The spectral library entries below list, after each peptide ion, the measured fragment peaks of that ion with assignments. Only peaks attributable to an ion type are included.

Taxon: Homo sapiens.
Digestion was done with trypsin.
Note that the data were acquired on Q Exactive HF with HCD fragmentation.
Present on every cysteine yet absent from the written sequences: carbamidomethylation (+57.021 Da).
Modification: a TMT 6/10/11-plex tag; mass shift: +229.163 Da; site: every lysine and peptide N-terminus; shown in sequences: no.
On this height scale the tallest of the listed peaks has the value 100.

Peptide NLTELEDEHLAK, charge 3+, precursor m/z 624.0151
110.072	100	H immonium
230.170	65	tag ion
344.213	25	b1
349.231	6	y4 2+
376.275	85	y1
380.193	5	int. EHL
429.302	6	a2
447.312	70	y2
457.297	16	b2
558.345	14	b3
560.397	45	y3
659.392	10	a4
687.387	45	b4
697.454	8	y4
800.471	17	b5
929.513	10	b6
1026.532	4	b7-H2O
1044.541	42	b7
1145.586	6	a8
1173.583	18	b8
Reliability: 99%

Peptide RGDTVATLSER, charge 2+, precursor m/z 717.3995
112.087	14	R-NH3 immonium
158.092	19	y1-NH3
175.119	95	y1
189.087	7	int. DT-CO
217.082	13	int. DT
230.170	31	tag ion
287.135	7	y2-NH3
304.161	8	y2
374.167	11	y3-NH3
386.271	18	b1
391.193	7	y3
415.240	11	b6 2+
456.758	20	b7-H2O 2+
465.764	19	b7 2+
522.305	7	b8 2+
541.293	25	b3-NH3
556.817	8	b9-H2O 2+
558.319	27	b3
642.341	15	b4-NH3
676.362	6	y6
708.393	18	parent-H2O 2+
708.885	100	parent-NH3 2+
741.409	18	b5-NH3
775.431	5	y7
801.478	7	a6
812.446	17	b6-NH3
829.472	9	b6
876.478	48	y8
902.526	7	a7
912.510	13	b7-H2O
913.493	11	b7-NH3
930.520	11	b7
1048.526	29	y10
1231.684	19	a10
1259.678	7	b10
Reliability: 99%